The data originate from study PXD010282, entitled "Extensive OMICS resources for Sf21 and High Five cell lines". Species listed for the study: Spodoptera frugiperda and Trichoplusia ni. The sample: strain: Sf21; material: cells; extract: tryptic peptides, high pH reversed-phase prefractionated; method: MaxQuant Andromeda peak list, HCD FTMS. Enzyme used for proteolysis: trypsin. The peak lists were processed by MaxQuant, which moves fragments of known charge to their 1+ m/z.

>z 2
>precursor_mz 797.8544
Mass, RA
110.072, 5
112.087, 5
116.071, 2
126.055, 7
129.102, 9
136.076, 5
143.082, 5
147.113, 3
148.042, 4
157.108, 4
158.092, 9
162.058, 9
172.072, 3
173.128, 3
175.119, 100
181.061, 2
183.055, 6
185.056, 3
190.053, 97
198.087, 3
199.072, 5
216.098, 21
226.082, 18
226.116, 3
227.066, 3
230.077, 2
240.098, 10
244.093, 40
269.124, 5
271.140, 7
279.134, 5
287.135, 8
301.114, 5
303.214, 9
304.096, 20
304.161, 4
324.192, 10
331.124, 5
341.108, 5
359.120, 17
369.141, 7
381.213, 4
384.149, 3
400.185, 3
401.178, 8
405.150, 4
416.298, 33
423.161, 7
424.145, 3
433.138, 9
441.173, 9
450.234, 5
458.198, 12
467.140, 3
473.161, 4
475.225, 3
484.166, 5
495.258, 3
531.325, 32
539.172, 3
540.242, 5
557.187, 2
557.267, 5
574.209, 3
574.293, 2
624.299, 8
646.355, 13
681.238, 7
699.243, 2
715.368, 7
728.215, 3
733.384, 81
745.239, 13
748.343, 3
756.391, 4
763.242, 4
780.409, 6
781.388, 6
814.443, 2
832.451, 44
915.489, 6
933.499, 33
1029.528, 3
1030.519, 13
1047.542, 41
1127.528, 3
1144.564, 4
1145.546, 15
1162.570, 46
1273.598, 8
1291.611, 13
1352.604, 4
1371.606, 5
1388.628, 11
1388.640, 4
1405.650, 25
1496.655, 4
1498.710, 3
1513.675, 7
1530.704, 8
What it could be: {"[Acetyl]-M[Oxidation]NEDNTVSDDLKR": 0.99}
Chemical formula: C62H103N19O28S | Intensity explained: 75% | Bonds covered: 12 of 12 | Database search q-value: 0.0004
Fragment matches: {"Imm-R-NH3": 112.09, "y1-H2O": 157.11, "y1-NH3": 158.09, "a1": 162.06, "y1": 175.12, "b1": 190.05, "internal NT-H2O": 198.09, "internal NT": 216.10, "internal NE-H2O": 226.08, "internal DN": 230.08, "b2-CH4SO": 240.10, "internal NE": 244.09, "y2": 303.21, "b2": 304.10, "internal DNT": 331.12, "internal NED-H2O": 341.11, "internal NED": 359.12, "b3-CH4SO": 369.14, "y3": 416.30, "b3": 433.14, "internal NEDN": 473.16, "b4-CH4SO": 484.17, "y4": 531.33, "y5": 646.36, "y6-H2O": 715.37, "y6": 733.38, "b6-H2O": 745.24, "y7-H2O": 814.44, "y7": 832.45, "y8-H2O": 915.49, "y8": 933.50, "y9-H2O": 1029.53, "y9-NH3": 1030.52, "y9": 1047.54, "y10-H2O": 1144.56, "y10-NH3": 1145.55, "y10": 1162.57, "y11-H2O": 1273.60, "y11": 1291.61, "y12-NH3": 1388.63, "y12": 1405.65}